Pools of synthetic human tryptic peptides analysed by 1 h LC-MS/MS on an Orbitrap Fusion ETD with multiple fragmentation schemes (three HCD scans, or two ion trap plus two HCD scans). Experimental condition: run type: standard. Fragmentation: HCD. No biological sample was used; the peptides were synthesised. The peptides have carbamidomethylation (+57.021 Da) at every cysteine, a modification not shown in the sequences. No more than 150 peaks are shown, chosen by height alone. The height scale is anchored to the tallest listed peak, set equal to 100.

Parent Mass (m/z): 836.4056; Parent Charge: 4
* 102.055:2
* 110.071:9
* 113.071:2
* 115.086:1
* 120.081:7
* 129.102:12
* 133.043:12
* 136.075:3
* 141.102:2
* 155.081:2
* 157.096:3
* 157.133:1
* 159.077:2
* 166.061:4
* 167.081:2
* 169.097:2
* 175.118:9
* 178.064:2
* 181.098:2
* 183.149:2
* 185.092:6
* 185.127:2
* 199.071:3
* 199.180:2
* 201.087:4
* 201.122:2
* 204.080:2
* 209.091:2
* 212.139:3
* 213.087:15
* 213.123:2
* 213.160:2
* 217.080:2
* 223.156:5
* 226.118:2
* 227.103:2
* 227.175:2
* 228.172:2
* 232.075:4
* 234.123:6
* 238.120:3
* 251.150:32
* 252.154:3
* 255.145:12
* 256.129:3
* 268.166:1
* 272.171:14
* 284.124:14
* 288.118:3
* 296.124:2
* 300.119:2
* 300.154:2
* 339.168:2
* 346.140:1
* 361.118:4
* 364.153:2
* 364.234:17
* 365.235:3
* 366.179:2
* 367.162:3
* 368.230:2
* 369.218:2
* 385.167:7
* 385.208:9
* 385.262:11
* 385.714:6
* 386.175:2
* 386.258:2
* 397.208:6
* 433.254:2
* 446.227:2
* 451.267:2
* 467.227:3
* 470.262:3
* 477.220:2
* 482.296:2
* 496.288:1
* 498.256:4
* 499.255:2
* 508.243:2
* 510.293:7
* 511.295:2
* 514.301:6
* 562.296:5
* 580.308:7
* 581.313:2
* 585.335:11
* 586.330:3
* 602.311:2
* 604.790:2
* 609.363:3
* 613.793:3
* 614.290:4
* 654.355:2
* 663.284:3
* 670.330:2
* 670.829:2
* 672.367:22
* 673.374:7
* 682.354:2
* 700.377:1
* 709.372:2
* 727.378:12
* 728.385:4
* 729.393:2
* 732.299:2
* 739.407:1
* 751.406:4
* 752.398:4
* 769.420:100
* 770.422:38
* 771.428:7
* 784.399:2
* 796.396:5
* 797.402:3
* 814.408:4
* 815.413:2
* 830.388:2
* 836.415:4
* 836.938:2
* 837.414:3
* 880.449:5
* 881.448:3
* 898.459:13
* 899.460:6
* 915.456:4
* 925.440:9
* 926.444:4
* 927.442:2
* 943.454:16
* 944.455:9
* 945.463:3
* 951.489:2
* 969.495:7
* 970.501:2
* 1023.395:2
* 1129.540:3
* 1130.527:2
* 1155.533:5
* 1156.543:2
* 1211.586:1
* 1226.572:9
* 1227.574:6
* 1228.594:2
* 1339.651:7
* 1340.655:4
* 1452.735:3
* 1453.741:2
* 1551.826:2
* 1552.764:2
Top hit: LHLSEFSEPDALLVKSTEGCCAEPSAELPR [99%]
PTMs: only the fixed ones | Molecular formula: C143H228N38O50S2 | Calculated mass: 3341.5908 Da | Precursor neutral mass: 3341.593 Da | Order taken from the database: L1-H2, P9-D10, V14-C20, E27-L28
Peak labels: 175.118 [y1 +R], 272.171 [y2 +P], 514.301 [y4 +EL], 585.335 [y5 +A], 672.367 [y6 +S], 769.420 [y7 +P], 385.208 [y7++], 898.459 [y8 +E], 969.495 [y9 +A], 1129.540 [y10 +C], 251.150 [b2 +LH], 364.234 [b3 +L], 451.267 [b4 +S], 580.308 [b5 +E], 727.378 [b6 +F], 814.408 [b7 +S], 943.454 [b8 +E], 1155.533 [b10 +PD], 1226.572 [b11 +A], 613.793 [b11++], 1339.651 [b12 +L], 670.330 [b12++], 1452.735 [b13 +L], 255.145 [y2-NH3], 368.230 [y3-NH3], 496.288 [y4-H2O], 654.355 [y6-H2O], 751.406 [y7-H2O], 752.398 [y7-NH3], 880.449 [y8-H2O], 951.489 [y9-H2O], 433.254 [b4-H2O], 562.296 [b5-H2O], 709.372 [b6-H2O], 796.396 [b7-H2O], 925.440 [b8-H2O], 604.790 [b11-H2O++], 223.156 [a2], 915.456 [a8], 157.096 [int. PS-CO], 157.133 [int. AL-CO], 159.077 [int. SA], 167.081 [int. PS-H2O], 185.092 [int. PS], 185.127 [int. AL], 199.071 [int. SE-H2O], 199.180 [int. LL-CO], 201.087 [int. AE], 201.122 [int. LS], 204.080 [int. CA-CO], 209.091 [int. EP-H2O], 213.087 [int. PD], 213.160 [int. LV], 217.080 [int. SE], 227.103 [int. EP], 227.175 [int. LL], 228.172 [int. VK], 232.075 [int. CA], 238.120 [int. PSA-H2O], 256.129 [int. PSA], 284.124 [int. PDA], 288.118 [int. TEG], 300.154 [int. DAL], 346.140 [int. SEF-H2O], 361.118 [int. CAE], 364.153 [int. SEF], 397.208 [int. PDAL], 446.227 [int. KSTE], 467.227 [int. HLSE], 498.256 [int. PSAEL], 510.293 [int. PDALL], 609.363 [int. PDALLV], 102.055 [Imm-E], 110.071 [Imm-H], 120.081 [Imm-F], 133.043 [Imm-C(cam)], 252.154 [b2 M+1], 365.235 [b3 M+1], 499.255 [int. PSAEL M+1], 511.295 [int. PDALL M+1], 581.313 [b5 M+1], 614.290 [b11++ M+1], 670.829 [b12++ M+1], 673.374 [y6 M+1], 728.385 [b6 M+1], 729.393 [b6 M+2], 770.422 [y7 M+1], 771.428 [y7 M+2], 797.402 [b7-H2O M+1], 815.413 [b7 M+1], 881.448 [y8-H2O M+1], 899.460 [y8 M+1], 926.444 [b8-H2O M+1], 927.442 [b8-H2O M+2], 944.455 [b8 M+1], 945.463 [b8 M+2], 970.501 [y9 M+1], 1156.543 [b10 M+1], 1227.574 [b11 M+1], 1340.655 [b12 M+1], 1453.741 [b13 M+1]